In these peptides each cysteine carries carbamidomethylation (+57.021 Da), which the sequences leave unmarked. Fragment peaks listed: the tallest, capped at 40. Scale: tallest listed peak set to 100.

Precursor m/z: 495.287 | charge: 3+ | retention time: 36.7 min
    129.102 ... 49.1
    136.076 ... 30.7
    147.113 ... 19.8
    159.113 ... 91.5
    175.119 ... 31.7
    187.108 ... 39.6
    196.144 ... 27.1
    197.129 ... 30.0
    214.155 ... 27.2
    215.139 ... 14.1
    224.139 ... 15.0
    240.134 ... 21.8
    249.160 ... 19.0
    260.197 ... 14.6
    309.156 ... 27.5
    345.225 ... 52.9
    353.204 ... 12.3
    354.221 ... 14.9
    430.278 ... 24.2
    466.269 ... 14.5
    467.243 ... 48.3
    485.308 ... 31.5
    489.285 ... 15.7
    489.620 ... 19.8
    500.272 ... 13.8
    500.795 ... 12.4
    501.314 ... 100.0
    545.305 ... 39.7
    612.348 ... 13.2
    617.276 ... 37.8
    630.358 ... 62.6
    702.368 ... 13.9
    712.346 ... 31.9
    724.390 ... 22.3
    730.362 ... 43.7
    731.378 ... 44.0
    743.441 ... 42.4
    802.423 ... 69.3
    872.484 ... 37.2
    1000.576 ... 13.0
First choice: QIIEKELEGVGIR
Reliability: 99%
Elemental formula: C65H114N18O21; From protein: Ribosome-interacting GTPase 1 (RBG1, P39729); Position in protein: 160-172; Protein's organism: Saccharomyces cerevisiae; Neutral mass: 1482.839 Da; Stretches of unproven order: Q1-E4, G9-V10, G11-I12
Fragment assignments: {"y1": 175.119, "a2": 214.155, "b2-18": 224.139, "y3": 345.225, "b4-18": 466.269, "prec-18^3": 489.285, "prec-18^3 iso1": 489.620, "int(IEKE)": 500.272, "y9^2": 500.795, "y5": 501.314, "y6-18": 612.348, "y6": 630.358, "b6-17": 724.390, "y7": 743.441, "y8": 872.484, "y9": 1000.576}

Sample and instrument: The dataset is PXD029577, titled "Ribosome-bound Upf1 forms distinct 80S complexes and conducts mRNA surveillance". Sample organism: Saccharomyces cerevisiae. Enzyme: trypsin.